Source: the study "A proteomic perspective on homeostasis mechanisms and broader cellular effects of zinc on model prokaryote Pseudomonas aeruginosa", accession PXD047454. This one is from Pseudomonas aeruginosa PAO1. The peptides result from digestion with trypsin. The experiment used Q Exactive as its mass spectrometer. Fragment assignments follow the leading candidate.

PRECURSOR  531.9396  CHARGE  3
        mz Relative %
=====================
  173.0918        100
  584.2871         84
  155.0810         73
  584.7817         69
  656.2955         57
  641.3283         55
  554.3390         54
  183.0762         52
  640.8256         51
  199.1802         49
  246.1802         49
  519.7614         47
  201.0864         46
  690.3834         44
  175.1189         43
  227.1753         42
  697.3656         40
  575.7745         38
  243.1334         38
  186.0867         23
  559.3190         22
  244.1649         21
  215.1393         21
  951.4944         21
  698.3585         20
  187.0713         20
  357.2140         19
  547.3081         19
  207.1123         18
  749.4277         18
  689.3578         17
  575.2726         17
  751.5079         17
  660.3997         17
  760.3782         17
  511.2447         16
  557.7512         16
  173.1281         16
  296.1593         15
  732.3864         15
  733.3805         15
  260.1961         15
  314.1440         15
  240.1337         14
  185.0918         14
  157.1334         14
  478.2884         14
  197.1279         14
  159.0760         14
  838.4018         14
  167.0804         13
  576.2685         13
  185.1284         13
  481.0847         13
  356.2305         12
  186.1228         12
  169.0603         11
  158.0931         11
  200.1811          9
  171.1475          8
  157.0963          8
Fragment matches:
y(2) +VK: 246.1802
y(5) +GQQ: 559.3190
y(7) +QE(na): 838.4018
y(8) +L: 951.4944
y(9)²⁺ +S: 519.7614
y(10)²⁺ +E: 584.2871
y(11)²⁺ +L: 640.8256
y(12)²⁺ +L: 697.3656
b(2) +EA: 201.0864
y(3)-H2O: 356.2305
y(3)-NH3: 357.2140
y(9)-NH3²⁺: 511.2447
y(10)-H2O²⁺: 575.2726
y(10)-NH3²⁺: 575.7745
b(2)-H2O: 183.0762
b(3)-H2O: 296.1593
a(2): 173.0918
int GQQ: 314.1440
y(11)²⁺+i: 641.3283
Plausible peptides:
* EALLESLQEGQQVK with a sodium ion in place of a proton (+21.982 Da) (unlocalised)	probable
From protein: Small ribosomal subunit protein bS1 (rpsA, Q9HZ71)
Position in protein: 183-196
Observed mass: 1592.797 Da